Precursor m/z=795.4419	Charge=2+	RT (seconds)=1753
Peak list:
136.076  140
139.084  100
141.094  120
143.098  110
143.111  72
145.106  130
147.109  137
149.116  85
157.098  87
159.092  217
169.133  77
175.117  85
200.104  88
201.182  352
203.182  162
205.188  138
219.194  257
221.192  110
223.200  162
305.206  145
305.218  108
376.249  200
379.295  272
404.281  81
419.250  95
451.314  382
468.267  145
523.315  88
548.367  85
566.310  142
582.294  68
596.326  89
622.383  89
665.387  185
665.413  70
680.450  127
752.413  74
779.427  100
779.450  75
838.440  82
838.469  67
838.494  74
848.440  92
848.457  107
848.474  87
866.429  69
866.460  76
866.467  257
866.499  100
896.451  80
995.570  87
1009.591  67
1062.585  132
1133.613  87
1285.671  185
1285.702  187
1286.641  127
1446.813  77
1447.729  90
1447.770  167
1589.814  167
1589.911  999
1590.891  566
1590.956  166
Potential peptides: {"[+304.2054]-AFVTDWDK[+304.2054]": "90%"}
Modifications: an iTRAQ 8-plex tag on the N-terminus and an iTRAQ 8-plex tag on K8; Elemental formula: C60[13C]14H112N16[15N]2O20; Calculated mass: 1588.8711 Da; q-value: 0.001; From protein: AAA+ ATPase domain-containing protein (ATAD3A, A0ABI7YH97); Residues: 238-245; Neutral mass: 1588.869 Da; Residues the ladder does not order: T4-D5, W6-D7
Assignments:
mz,ion
451.31,y1
159.09,immonium W
376.25,b1
622.38,b3
523.32,b2
752.41,y3
838.47,b5

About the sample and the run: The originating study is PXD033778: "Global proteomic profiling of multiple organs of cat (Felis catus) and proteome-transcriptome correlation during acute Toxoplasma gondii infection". Sample origin: Felis catus. Cats were orally infected with Toxoplasma gondii PRU cysts or given PBS, and six organs were harvested on day 7 post-infection. iTRAQ 8-plex proteomics compared infected and control cats in each organ. Sample details: time: 7 days post-infection. Proteolysis was carried out with trypsin. Acquired on TripleTOF 5600.